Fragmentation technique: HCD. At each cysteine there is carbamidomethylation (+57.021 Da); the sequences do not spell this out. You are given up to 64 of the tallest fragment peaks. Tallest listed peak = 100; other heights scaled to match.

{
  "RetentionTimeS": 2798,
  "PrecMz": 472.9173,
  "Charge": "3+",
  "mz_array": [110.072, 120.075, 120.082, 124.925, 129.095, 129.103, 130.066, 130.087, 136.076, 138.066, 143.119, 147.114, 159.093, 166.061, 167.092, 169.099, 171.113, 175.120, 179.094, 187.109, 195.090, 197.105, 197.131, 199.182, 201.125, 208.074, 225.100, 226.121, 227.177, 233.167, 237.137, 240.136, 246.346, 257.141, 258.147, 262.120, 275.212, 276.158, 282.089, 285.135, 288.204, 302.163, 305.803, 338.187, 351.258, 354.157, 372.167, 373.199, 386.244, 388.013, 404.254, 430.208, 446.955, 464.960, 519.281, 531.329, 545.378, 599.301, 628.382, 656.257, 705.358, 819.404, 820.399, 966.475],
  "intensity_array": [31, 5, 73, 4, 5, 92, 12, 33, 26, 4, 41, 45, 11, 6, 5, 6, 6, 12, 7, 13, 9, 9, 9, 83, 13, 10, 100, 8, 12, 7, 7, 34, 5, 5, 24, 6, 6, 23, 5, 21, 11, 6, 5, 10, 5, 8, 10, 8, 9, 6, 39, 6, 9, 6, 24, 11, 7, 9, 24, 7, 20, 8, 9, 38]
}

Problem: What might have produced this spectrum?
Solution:
1) LLSHFNWDKEK - 99%

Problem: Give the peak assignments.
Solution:
mz,ion
147.114,y1
276.158,y2
404.254,y3
519.281,y4
705.358,y5
819.404,y6
966.475,y7
227.177,b2
129.103,y1-H2O
130.087,y1-NH3
258.147,y2-H2O
386.244,y3-H2O
199.182,a2
197.105,internal SH-CO
201.125,internal LS
225.100,internal SH
257.141,internal HF-CO
262.120,internal FN
285.135,internal HF
338.187,internal LSH
354.157,internal SHF-H2O
372.167,internal SHF
430.208,internal WDK
110.072,H immonium
120.082,F immonium
159.093,W immonium